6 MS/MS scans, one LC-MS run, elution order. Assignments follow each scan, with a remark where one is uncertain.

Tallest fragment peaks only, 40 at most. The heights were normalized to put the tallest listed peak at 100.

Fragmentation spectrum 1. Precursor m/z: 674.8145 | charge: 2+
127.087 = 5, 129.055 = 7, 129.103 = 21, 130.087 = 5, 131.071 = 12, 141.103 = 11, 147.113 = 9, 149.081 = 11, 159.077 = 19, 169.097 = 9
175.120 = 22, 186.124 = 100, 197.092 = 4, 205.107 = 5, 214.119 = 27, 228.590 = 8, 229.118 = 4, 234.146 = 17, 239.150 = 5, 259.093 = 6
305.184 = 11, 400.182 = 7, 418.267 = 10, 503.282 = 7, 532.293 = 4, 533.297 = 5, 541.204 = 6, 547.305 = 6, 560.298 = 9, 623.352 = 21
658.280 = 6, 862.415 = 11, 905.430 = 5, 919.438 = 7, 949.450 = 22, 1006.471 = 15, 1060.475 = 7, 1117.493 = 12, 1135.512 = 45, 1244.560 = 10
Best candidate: NVE[+57.0215]SGEEELASK
P(correct): 0.25
Competing matches: NVESGEE[+57.0215]ELASK (0.20); NVESGE[+57.0215]EELASK (0.20); none of these (0.35)
The doubt is over which residue is modified.
Neutral mass: 1347.614 Da
Assignments under the best match: y(1)-H2O (129.103), y(1)-NH3 (130.087), y(1) (147.113), internal AS (159.077), a(2) (186.124), b(2)-NH3 (197.092), b(2) (214.119), y(2) (234.146), internal EE (259.093), y(3) (305.184), b(3) (400.182), y(4) (418.267), y(5) (547.305), y(8) (862.415), y(9) (949.450), y(10)-H2O (1117.493), y(10) (1135.512)

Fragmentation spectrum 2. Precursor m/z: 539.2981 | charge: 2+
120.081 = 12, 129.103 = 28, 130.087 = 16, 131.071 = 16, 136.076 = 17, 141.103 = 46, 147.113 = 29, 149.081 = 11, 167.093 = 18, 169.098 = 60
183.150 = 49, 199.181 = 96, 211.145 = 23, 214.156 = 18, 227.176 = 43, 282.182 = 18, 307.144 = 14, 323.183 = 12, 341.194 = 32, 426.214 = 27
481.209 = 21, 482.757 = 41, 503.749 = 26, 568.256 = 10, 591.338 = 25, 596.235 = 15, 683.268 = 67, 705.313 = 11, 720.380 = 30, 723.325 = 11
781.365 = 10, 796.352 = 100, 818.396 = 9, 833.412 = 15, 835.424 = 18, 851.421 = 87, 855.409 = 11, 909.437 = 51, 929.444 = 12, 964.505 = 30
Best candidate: ILMEHIH[+57.0215]K
P(correct): 0.75
Competing matches: none of these (0.25)
Neutral mass: 1076.582 Da
Assignments: y(1)-H2O (129.103), y(1)-NH3 (130.087), y(1) (147.113), a(2) (199.181), b(2) (227.176), y(2)-H2O (323.183), y(2) (341.194), y(6)++ (426.214), y(7)++ (482.757), y(4) (591.338), y(5) (720.380), y(6)-H2O (833.412), y(6) (851.421), y(7) (964.505)

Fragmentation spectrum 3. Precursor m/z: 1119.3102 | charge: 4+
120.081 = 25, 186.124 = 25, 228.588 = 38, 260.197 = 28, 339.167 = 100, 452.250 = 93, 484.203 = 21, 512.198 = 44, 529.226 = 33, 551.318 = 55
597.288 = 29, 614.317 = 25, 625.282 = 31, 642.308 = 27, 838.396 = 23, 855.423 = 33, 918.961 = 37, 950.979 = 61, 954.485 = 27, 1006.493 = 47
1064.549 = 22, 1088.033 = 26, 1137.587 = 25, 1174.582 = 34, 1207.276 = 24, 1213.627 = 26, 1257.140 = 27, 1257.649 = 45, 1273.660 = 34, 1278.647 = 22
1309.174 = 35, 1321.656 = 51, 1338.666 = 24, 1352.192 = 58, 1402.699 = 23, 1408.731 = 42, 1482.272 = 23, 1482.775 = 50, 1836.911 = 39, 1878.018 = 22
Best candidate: LGEDNINVVEGNEQFISASKSIVH[+57.0215]PSYNSNTLNNDIMLIK
P(correct): 0.35
Competing matches: none of these (0.65)
Neutral mass: 4473.212 Da
Assignments: imm(F) (120.081), y(2) (260.197), b(5)-NH3 (512.198), b(5) (529.226), a(6) (614.317), b(6)-NH3 (625.282), b(6) (642.308), b(8)-NH3 (838.396), b(8) (855.423), y(16)++ (918.961), b(9) (954.485), y(32)+++ (1207.276), b(23)-H2O++ (1213.627), y(24)++ (1352.192), b(26)-H2O++ (1402.699), y(25)++ (1408.731), y(26)++ (1482.272), y(26)++ isotope (1482.775), y(16) (1836.911)

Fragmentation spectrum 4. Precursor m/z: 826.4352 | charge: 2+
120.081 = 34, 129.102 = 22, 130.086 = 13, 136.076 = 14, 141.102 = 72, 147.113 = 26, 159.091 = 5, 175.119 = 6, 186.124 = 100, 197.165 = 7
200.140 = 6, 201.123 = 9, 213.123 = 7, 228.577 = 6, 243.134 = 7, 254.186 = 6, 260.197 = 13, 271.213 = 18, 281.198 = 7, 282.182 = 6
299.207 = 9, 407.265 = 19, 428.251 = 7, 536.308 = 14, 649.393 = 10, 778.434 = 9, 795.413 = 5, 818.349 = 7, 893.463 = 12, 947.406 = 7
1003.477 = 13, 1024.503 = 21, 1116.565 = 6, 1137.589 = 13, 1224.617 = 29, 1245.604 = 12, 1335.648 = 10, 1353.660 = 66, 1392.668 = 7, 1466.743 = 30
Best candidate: [+57.0215]-KIESLMDEIEFLK
P(correct): 0.85
Competing matches: none of these (0.15)
Matched intensity: 78%
From protein: Peripherin (PRPH, P41219)
Neutral mass: 1650.856 Da
Assignments: imm(F) (120.081), y(1)-H2O (129.102), y(1)-NH3 (130.086), y(1) (147.113), b(1) (186.124), internal SL (201.123), internal IE (243.134), y(2) (260.197), a(2) (271.213), b(2)-H2O (281.198), b(2)-NH3 (282.182), b(2) (299.207), y(3) (407.265), b(3) (428.251), y(4) (536.308), y(5) (649.393), y(6) (778.434), y(7) (893.463), b(8) (1003.477), y(8) (1024.503), b(9) (1116.565), y(9) (1137.589), y(10) (1224.617), b(10) (1245.604), y(11)-H2O (1335.648), y(11) (1353.660), b(11) (1392.668), y(12) (1466.743)

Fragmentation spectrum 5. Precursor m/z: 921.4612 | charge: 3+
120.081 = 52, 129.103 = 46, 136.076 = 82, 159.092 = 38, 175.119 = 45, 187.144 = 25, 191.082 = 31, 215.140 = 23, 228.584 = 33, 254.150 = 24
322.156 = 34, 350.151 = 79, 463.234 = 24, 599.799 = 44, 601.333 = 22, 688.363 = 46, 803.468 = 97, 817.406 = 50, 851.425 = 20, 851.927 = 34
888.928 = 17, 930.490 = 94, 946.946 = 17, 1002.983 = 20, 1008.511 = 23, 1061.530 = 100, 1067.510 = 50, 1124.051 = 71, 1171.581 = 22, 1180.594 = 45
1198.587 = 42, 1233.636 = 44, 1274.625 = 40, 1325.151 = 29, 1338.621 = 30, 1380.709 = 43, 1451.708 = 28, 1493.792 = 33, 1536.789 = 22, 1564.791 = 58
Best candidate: ITGMLLEIDNSELLHMLESPESLR plus a sodium ion in place of a proton (+21.982 Da), site not determined
P(correct): 0.90
Neutral mass: 2761.362 Da
Assignments: y(1) (175.119), a(2) (187.144), b(2) (215.140), b(3)-H2O (254.150), y(10)++ (599.799), y(5) (601.333), y(6) (688.363), y(7) (817.406), b(15)++ (851.425), b(15)++ isotope (851.927), y(15)++ (888.928), y(8) (930.490), y(17)++ (1002.983), y(9) (1061.530), y(18)++ (1067.510), y(19)++ (1124.051), y(20)-H2O++ (1171.581), y(20)++ (1180.594), y(10) (1198.587), y(22)++ (1274.625), y(23)++ (1325.151), b(12) (1338.621), b(13) (1451.708), a(14) (1536.789), b(14) (1564.791)

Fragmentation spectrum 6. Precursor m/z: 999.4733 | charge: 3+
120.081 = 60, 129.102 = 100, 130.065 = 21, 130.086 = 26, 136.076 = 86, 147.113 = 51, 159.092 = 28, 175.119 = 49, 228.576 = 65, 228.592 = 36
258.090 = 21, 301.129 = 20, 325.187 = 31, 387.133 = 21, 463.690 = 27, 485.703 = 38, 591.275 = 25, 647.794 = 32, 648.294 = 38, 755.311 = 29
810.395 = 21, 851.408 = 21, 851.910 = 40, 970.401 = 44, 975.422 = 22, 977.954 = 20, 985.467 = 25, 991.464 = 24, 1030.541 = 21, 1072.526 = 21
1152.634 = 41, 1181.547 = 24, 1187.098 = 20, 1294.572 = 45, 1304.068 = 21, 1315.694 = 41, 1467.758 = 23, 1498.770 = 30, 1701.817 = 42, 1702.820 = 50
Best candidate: HYESTHNTPLNPC[+57.0215]EYGFMTLTELLK via the M+1 peak
P(correct): 0.90
Matched intensity: 63%
From protein: Meiosis regulator and mRNA stability factor 1 (MARF1, Q9Y4F3)
Neutral mass: 2995.398 Da (M+1 peak)
Assignments: imm(F) (120.081), y(1)-H2O (129.102), y(1)-NH3 (130.086), imm(Y) (136.076), y(1) (147.113), internal PC[+57.0215] (258.090), b(2) (301.129), internal PLN (325.187), internal PC[+57.0215]E (387.133), b(8)++ (485.703), b(11)++ (647.794), b(11)++ isotope (648.294), b(6) (755.311), y(14)++ (851.408), y(14)++ isotope (851.910), b(8) (970.401), y(10) (1152.634), b(11) (1294.572), y(11) (1315.694), y(14) (1701.817), y(14) isotope (1702.820)

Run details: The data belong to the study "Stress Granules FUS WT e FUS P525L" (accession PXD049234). The biological material was derived from Homo sapiens. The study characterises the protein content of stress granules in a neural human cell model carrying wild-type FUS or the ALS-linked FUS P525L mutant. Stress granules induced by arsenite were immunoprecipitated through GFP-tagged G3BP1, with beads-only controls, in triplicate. Digest: trypsin. Acquisition: HCD on Orbitrap Exploris 480.